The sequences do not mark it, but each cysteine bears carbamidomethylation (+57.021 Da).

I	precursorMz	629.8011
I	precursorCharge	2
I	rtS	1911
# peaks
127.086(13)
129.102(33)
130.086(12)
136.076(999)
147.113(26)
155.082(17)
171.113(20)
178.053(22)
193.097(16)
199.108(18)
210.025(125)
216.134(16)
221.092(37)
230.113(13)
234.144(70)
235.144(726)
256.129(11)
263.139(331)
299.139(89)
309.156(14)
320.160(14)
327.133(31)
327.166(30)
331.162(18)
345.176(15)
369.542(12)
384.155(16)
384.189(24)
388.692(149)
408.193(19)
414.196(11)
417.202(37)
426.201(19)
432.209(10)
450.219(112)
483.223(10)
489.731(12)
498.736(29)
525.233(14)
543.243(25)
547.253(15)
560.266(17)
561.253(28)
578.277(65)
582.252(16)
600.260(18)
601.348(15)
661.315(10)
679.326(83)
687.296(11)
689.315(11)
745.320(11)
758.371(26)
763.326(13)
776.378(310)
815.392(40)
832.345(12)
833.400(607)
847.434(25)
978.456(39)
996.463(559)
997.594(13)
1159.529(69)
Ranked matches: {"VYYGPTQSESK": "99%"}
Chemical formula: C56H83N13O20 | Precursor error: -0.1 ppm | Matched intensity: 93% | Cleavages seen: 9 of 10 | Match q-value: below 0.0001 | Measured neutral mass: 1257.588 Da | Order not shown by the fragments: S8-E9
Peak annotations:
y1 147.113
y2 234.144
y4 450.219
y5 578.277
y6 679.326
y7 776.378
y7++ 388.692
y8 833.400
y8++ 417.202
y9 996.463
y9++ 498.736
y10 1159.529
b2 263.139
b3 426.201
b4 483.223
y1-H2O 129.102
y1-NH3 130.086
y2-H2O 216.134
y3-H2O 345.176
y4-H2O 432.209
y5-H2O 560.266
y5-NH3 561.253
y6-H2O 661.315
y6-H2O++ 331.162
y7-H2O 758.371
y8-H2O 815.392
y9-H2O 978.456
y9-H2O++ 489.731
b3-H2O 408.193
a2 235.144
int(GP-CO) 127.086
int(GP) 155.082
int(PT-CO) 171.113
int(YG-CO) 193.097
int(PT) 199.108
int(YG) 221.092
int(TQ) 230.113
int(GPT) 256.129
int(YY-CO) 299.139
int(PTQ-H2O) 309.156
int(YY) 327.133
int(PTQ) 327.166
int(YYG) 384.155
int(GPTQ) 384.189
int(PTQS) 414.196
int(PTQSE) 543.243
imm Y 136.076

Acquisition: Sample source (organism): Trichoplusia ni. Sample conditions: strain: High Five cells; material: purified recombinant human UBR4/KCMF1/CALM1 complex with copurified insect proteins; extract: HisTrap affinity and size-exclusion purification. enzyme=trypsin. Spectra were recorded on Orbitrap Exploris 480 using HCD fragmentation.